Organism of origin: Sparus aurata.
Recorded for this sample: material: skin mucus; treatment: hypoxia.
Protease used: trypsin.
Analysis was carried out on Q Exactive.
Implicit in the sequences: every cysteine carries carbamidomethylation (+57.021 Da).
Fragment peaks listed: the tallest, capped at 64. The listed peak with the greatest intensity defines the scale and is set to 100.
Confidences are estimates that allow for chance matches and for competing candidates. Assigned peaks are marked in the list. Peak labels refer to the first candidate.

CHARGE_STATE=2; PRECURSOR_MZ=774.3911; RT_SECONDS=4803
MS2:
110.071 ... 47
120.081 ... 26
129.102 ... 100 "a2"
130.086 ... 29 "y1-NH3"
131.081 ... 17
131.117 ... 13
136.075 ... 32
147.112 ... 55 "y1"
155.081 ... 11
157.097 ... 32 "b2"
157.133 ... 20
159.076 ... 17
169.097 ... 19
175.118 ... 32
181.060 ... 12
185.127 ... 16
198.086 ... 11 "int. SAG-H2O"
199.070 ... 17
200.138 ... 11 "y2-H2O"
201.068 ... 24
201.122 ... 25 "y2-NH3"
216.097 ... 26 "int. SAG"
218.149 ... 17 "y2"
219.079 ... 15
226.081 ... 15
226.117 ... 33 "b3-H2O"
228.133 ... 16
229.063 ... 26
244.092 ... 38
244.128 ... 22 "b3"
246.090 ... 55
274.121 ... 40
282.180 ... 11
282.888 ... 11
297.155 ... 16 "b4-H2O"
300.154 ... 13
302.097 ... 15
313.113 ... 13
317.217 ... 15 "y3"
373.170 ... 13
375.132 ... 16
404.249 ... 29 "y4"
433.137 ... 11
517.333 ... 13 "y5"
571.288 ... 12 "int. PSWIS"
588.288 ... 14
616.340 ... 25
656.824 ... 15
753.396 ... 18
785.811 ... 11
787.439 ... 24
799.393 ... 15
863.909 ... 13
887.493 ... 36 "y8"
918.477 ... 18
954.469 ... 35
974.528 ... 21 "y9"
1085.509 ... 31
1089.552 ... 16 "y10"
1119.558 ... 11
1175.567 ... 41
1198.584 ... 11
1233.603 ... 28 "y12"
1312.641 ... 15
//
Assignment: GVSAGSDSPSWISVAK
Confidence in the match: 0.99
Other possibilities: nothing close
Mods: none; Calculated monoisotopic mass: 1546.7627 Da; Error: +3.2 ppm; Explained intensity: 37%; Backbone bonds with an ion: 11 of 15; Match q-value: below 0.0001; Protein: Probable serine/threonine-protein kinase kinX (zgc:66433, A0A671Y4C1); Protein positions: 1141-1156; Protein's organism: Sparus aurata; Residues whose order the peaks leave open: G1-V2, G5-S6, P9-W11
Probably co-isolated: MNESMEGDINLMSNHGNQGLK [z=3] - 246.090: b2; 375.132: b3; 616.340: y6; 753.396: y7; 954.469: y9; 1085.509: y10; 1312.641: y12